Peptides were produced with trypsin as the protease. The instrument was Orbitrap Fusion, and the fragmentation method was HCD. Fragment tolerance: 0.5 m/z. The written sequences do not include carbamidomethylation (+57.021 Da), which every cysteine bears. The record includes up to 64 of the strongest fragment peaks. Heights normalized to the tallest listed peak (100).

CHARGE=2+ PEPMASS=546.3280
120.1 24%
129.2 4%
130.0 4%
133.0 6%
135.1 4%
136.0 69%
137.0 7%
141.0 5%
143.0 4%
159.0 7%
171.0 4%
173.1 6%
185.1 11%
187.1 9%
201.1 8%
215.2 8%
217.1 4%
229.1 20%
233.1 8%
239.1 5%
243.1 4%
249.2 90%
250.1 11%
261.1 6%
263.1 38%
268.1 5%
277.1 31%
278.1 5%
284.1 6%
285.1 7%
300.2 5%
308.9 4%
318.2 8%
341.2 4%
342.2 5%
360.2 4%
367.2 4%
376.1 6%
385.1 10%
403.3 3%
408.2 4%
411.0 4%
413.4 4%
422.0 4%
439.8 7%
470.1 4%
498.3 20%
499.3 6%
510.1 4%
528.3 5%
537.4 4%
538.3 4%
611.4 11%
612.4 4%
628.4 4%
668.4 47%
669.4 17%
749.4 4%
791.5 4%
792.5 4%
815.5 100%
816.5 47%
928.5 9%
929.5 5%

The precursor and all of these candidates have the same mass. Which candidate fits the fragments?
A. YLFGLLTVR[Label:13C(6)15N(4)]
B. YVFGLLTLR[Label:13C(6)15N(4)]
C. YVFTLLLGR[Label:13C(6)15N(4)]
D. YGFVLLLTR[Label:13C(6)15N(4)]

Result: A, YLFGLLTVR[Label:13C(6)15N(4)]. Match counts for b and y ions: 11 for A, 4 for B, 4 for C and 2 for D.

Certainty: 99%
Matched peaks:
y1	185.1
y2	284.1
y3	385.1
y4	498.3
y5	611.4
y6	668.4
y7	815.5
y7 2+	408.2
y8	928.5
b2	277.1
y3-H2O	367.2
a2	249.2
Imm-F	120.1
y4 M+1	499.3
y5 M+1	612.4
y6 M+1	669.4
y7 M+1	816.5
y8 M+1	929.5